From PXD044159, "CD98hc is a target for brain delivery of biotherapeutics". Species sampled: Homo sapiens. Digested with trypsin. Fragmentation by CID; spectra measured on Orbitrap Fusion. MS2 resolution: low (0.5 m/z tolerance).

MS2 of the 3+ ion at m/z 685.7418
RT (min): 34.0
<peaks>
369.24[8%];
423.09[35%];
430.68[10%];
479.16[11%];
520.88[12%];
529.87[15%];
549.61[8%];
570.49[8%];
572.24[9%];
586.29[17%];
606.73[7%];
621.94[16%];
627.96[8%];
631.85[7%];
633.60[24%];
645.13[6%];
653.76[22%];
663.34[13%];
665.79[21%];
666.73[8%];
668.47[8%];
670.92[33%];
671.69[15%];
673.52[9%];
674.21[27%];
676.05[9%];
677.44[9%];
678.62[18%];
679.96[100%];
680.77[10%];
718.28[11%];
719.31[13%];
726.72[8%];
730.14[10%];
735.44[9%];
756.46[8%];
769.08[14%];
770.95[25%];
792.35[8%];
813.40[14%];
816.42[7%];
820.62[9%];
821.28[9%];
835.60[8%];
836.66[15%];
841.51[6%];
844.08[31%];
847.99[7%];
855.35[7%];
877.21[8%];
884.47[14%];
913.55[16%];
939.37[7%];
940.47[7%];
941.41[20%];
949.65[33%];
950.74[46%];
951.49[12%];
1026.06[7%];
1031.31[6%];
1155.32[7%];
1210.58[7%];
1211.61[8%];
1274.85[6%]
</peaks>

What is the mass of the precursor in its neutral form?
It comes to 2054.204 Da, via (m/z − 1.00728) × 3.

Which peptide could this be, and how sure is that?
[+229.1629]-SRQELNTIASK[+229.1629]PPR
How sure: 0.99

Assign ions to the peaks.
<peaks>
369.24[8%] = y3;
423.09[35%] = ?;
430.68[10%] = ?;
479.16[11%] = ?;
520.88[12%] = b7-H2O++;
529.87[15%] = b7++;
549.61[8%] = ?;
570.49[8%] = ?;
572.24[9%] = ?;
586.29[17%] = b8++;
606.73[7%] = y9++;
621.94[16%] = b9++;
627.96[8%] = b13+++;
631.85[7%] = ?;
633.60[24%] = ?;
645.13[6%] = ?;
653.76[22%] = ?;
663.34[13%] = y10++;
665.79[21%] = b10++;
666.73[8%] = ?;
668.47[8%] = ?;
670.92[33%] = ?;
671.69[15%] = ?;
673.52[9%] = ?;
674.21[27%] = ?;
676.05[9%] = ?;
677.44[9%] = ?;
678.62[18%] = ?;
679.96[100%] = precursor-H2O+++;
680.77[10%] = ?;
718.28[11%] = ?;
719.31[13%] = ?;
726.72[8%] = y4;
730.14[10%] = ?;
735.44[9%] = ?;
756.46[8%] = ?;
769.08[14%] = ?;
770.95[25%] = ?;
792.35[8%] = y12++;
813.40[14%] = y5;
816.42[7%] = ?;
820.62[9%] = ?;
821.28[9%] = ?;
835.60[8%] = ?;
836.66[15%] = ?;
841.51[6%] = ?;
844.08[31%] = b11++;
847.99[7%] = ?;
855.35[7%] = ?;
877.21[8%] = ?;
884.47[14%] = y6;
913.55[16%] = ?;
939.37[7%] = ?;
940.47[7%] = ?;
941.41[20%] = b13++;
949.65[33%] = ?;
950.74[46%] = ?;
951.49[12%] = ?;
1026.06[7%] = ?;
1031.31[6%] = ?;
1155.32[7%] = ?;
1210.58[7%] = ?;
1211.61[8%] = ?;
1274.85[6%] = ?
</peaks>

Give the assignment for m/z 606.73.
The annotation at m/z 606.73 is y9++, which stands for the last 9 residues (NTIASKPPR), charge 2+.